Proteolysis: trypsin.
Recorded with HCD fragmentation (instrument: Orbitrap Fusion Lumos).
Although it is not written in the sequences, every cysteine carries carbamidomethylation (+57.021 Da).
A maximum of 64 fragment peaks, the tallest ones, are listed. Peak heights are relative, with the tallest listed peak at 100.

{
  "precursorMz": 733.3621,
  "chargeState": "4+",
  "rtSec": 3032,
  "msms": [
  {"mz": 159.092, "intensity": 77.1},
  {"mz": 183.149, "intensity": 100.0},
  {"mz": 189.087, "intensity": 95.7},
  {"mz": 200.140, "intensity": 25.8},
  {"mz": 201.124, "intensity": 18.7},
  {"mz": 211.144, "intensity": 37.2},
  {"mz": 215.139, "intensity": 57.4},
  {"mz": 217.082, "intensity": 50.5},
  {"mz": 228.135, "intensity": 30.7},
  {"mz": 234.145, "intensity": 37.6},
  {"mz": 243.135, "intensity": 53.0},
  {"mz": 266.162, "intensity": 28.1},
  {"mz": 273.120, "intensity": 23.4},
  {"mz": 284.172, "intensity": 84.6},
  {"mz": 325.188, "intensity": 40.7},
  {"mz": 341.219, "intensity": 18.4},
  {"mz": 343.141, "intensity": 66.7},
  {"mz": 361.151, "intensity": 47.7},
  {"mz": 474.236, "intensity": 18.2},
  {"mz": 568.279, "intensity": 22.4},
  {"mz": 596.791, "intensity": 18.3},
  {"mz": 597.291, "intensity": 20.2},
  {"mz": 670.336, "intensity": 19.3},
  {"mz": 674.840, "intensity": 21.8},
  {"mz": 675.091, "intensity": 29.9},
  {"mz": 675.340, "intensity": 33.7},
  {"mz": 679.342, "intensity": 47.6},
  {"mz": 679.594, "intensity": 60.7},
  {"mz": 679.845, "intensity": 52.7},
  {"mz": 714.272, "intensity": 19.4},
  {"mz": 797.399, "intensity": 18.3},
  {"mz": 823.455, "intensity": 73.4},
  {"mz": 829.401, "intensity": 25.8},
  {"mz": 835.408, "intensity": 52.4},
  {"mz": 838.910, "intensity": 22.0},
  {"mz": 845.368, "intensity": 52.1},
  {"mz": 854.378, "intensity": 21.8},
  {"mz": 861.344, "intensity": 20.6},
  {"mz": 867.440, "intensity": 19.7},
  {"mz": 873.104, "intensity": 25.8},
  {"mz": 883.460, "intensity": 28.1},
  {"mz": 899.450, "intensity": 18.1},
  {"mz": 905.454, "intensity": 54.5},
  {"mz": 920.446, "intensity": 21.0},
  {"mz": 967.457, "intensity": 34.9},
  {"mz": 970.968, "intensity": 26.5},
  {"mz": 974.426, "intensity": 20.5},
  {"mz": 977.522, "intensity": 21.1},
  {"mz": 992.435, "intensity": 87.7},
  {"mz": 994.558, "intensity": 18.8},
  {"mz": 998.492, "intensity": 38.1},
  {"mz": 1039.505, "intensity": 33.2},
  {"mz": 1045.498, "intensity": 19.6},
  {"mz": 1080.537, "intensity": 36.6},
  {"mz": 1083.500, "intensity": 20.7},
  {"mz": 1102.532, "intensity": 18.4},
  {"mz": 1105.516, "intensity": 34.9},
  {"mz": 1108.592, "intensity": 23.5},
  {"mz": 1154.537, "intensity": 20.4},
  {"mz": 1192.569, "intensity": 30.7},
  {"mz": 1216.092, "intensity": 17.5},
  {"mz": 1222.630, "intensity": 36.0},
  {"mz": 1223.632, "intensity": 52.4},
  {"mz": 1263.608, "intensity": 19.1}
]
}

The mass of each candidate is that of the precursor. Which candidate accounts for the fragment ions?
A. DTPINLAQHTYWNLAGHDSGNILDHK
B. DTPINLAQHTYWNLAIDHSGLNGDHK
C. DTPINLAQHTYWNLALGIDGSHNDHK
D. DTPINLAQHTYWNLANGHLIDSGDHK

A - DTPINLAQHTYWNLAGHDSGNILDHK. b and y ions matched in the spectrum: 16 for A, 13 for B, 13 for C and 14 for D.

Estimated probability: 0.99
Annotated peaks: 189.087: a2, 284.172: y2, 159.092: immonium W, 679.594: y24^4 iso1, 905.454: y24^3, 679.845: y13-H2O^2, 835.408: y22^3, 217.082: b2, 679.342: y24^4, 325.188: internal PIN, 998.492: y9, 1039.505: y18^2, 1192.569: y11, 266.162: y2-H2O, 883.460: y8, 970.968: y17^2, 873.104: y23^3, 568.279: y10^2, 838.910: y15^2, 920.446: y16^2, 597.291: y11^2 iso1, 1263.608: y12, 341.219: internal INL, 596.791: y11^2, 797.399: y21^3